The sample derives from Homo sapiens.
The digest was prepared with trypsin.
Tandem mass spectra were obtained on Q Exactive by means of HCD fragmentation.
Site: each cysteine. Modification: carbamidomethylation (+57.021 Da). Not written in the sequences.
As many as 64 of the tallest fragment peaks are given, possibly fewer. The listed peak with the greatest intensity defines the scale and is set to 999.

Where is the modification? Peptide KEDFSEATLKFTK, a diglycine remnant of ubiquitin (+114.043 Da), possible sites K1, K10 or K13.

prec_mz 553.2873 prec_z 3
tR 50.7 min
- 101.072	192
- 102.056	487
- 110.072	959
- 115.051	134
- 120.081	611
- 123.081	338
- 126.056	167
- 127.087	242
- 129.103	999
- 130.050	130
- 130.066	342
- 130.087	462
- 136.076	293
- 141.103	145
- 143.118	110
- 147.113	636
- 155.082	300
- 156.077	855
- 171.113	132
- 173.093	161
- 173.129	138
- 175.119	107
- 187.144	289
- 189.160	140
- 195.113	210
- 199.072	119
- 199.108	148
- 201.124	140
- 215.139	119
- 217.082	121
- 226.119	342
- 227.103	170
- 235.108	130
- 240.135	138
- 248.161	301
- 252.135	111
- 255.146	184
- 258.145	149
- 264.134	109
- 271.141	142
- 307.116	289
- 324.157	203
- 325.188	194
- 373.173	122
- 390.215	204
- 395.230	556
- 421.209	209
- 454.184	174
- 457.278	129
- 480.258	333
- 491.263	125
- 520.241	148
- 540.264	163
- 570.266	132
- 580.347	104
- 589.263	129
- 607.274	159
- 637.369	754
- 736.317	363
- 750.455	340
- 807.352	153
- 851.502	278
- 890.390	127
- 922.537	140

Ion(s) y1 at 147.113, y2 at 248.161 and y3 at 395.230: match for K10, no match for K13. For y4 at 637.369, b6 at 736.317 and y5 at 750.455, K10 gives a match and placement on K1 gives none. Modification site K10, peptide KEDFSEATLK[GG]FTK.

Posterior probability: 0.99
Peak annotations: 102.056 = E immonium, 120.081 = F immonium, 129.103 = y1-18, 130.087 = y1-17, 147.113 = y1, 240.135 = b2-18, 248.161 = y2, 258.145 = b2, 373.173 = b3, 395.230 = y3, 457.278 = internal-TLK[GG], 491.263 = internal-K[GG]FT, 520.241 = b4, 589.263 = b5-18, 607.274 = b5, 637.369 = y4, 736.317 = b6, 750.455 = y5, 807.352 = b7, 851.502 = y6, 890.390 = b8-18, 922.537 = y7